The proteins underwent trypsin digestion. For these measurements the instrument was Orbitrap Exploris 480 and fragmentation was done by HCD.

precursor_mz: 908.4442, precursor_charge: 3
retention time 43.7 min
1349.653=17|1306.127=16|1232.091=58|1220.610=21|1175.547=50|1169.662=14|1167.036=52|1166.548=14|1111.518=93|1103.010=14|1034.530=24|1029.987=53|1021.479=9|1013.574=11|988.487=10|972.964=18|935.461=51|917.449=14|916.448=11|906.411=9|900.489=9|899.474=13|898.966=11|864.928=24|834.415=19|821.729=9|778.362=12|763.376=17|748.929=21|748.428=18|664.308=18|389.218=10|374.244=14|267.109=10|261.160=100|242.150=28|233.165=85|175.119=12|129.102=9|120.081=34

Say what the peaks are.
120.081 imm. F, 175.119 y1, 233.165 a2, 242.150 internal IQ, 261.160 b2, 374.244 b3, 389.218 internal FIQ, 664.308 y5, 763.376 y6, 821.729 y21 3+, 834.415 y7, 864.928 y15 2+, 917.449 y8-H2O, 935.461 y8, 972.964 y17 2+, 1021.479 y18-NH3 2+, 1029.987 y18 2+, 1034.530 y9, 1103.010 y19-NH3 2+, 1111.518 y19 2+, 1166.548 b20-NH3 2+, 1167.036 y20-NH3 2+, 1175.547 y20 2+, 1220.610 y10, 1232.091 y21 2+, 1349.653 y11

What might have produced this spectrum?
* IFIQYNTDGGHKEWVTAVC[Carbamidomethyl]ESIR (99%)